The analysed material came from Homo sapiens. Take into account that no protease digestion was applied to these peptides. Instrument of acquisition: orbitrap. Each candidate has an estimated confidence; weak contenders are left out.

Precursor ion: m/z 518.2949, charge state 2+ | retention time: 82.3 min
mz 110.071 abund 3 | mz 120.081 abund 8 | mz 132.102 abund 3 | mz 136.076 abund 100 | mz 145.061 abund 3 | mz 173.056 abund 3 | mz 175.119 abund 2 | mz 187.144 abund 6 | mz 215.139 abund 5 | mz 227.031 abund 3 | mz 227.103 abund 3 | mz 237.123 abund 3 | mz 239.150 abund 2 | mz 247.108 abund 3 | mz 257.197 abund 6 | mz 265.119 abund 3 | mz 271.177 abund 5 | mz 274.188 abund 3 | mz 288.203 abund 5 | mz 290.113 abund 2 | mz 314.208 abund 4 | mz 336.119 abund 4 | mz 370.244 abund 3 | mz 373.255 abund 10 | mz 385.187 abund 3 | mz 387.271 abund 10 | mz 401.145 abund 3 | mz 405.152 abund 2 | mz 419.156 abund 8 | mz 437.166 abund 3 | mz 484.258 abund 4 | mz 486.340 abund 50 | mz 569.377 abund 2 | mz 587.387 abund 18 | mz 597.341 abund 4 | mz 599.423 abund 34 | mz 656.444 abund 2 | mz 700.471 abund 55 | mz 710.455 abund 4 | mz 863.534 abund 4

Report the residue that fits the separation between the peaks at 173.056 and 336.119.
Subtraction gives 163.063, which matches the residue mass of tyrosine (Y) (163.063).

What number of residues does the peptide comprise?
Its length is 9 residues.

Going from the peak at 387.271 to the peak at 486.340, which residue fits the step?
Gap of 99.069 observed, consistent with residue mass 99.068 for valine (V).

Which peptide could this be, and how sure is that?
- DGYTIVVRI - very strong

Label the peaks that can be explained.
- imm(Y), 136.076
- y6, 700.471
- y4, 486.340
- y5, 599.423
- y3, 387.271
- b4-H2O, 419.156
- int TI-CO, 187.144
- y2, 288.203
- y2-NH3, 271.177
- int TI, 215.139
- y7, 863.534
- b3, 336.119
- int TIV, 314.208
- y3-NH3, 370.244
- b2, 173.056
- int YT-CO, 237.123
- int YT-H2O, 247.108
- a2, 145.061
- b4, 437.166
- y1, 132.102
- int YT, 265.119

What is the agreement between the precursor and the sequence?
-0.8 ppm, based on a calculated m/z of 518.2953.

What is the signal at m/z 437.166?
That peak, m/z 437.166, is b4: the first 4 residues (DGYT), charge 1+.

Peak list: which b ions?
b2, b3 and b4.